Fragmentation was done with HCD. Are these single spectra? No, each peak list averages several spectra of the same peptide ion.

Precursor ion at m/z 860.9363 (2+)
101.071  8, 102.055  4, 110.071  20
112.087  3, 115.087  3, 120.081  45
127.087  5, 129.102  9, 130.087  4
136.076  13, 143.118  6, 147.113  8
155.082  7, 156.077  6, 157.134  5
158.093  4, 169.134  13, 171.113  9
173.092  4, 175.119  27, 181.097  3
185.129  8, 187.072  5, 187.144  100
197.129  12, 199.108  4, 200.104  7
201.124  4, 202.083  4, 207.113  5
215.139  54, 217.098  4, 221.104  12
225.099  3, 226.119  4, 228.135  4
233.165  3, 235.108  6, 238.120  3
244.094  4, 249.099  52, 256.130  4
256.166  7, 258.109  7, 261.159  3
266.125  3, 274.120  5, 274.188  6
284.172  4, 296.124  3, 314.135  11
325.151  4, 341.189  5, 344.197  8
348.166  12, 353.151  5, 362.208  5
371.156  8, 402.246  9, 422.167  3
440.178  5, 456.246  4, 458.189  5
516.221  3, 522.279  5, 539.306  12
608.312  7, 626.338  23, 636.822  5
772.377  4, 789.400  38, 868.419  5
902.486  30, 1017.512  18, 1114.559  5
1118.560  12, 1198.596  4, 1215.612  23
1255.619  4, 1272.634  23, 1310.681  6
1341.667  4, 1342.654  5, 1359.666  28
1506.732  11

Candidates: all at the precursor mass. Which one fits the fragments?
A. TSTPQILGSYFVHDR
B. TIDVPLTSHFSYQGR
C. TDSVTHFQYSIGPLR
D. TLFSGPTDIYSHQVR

It's D: TLFSGPTDIYSHQVR. Count the b and y ions that match: 1 for A, 4 for B, 1 for C and 17 for D.

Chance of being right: 0.99
Assignments:
  187.144 a2
  215.139 b2
  120.081 immonium F
  789.400 y6
  902.486 y7
  1359.666 y12
  175.119 y1
  1272.634 y11
  626.338 y5
  1215.612 y10
  110.071 immonium H
  1017.512 y8
  136.076 immonium Y
  197.129 b2-H2O
  1118.560 y9
  539.306 y4
  1506.732 y13
  314.135 internal PTD
  171.113 internal PT-CO
  402.246 y3
  371.156 internal GPTD
  344.197 b3-H2O
  101.071 immonium Q
  155.082 internal GP
  608.312 y10^2
  235.108 internal FS
  274.188 y2
  636.822 y11^2
  522.279 y4-NH3
  127.087 internal GP-CO
  207.113 internal FS-CO
  1342.654 y12-H2O M+1
  362.208 b3
  199.108 internal PT
  228.135 internal QV
  158.093 y1-NH3
  217.098 internal FS-H2O
  772.377 y6-NH3
  1255.619 y11-NH3
  256.130 internal GPT
  1341.667 y12-H2O
  1198.596 y10-NH3
  296.124 internal PTD-H2O
  266.125 internal HQ
  238.120 internal GPT-H2O
  233.165 internal LF-CO
  516.221 internal YSHQ
  225.099 internal SH
  261.159 internal LF
  181.097 internal PT-H2O
  112.087 immonium R-NH3